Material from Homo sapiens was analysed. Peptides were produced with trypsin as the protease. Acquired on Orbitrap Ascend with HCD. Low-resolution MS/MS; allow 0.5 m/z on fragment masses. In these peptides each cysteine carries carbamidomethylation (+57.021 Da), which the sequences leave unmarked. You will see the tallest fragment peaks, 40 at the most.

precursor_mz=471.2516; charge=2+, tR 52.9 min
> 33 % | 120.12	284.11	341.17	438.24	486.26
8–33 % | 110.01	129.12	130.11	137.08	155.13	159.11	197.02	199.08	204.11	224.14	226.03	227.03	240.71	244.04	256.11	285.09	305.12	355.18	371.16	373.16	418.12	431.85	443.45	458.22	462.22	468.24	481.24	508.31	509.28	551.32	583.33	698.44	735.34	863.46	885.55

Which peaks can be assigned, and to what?
y1 (155.13); y2 (341.17); y3 (438.24); y4 (551.32); y5 (698.44); b2 (244.04); y1-H2O (137.08); b2-H2O (226.03); b3-H2O (373.16); b4-H2O (486.26); b5-H2O (583.33); prec-H2O(2+) (462.22); F immonium (120.12); W immonium (159.11)

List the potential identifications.
QDFLPWK[Label:13C(6)15N(2)]
Certainty: 0.99

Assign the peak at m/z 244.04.
The peak at m/z 244.04 is the ion b2, which here means the first 2 residues (QD), charge 1+.

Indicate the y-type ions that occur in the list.
y1, y2, y3, y4 and y5.

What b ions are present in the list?
b2.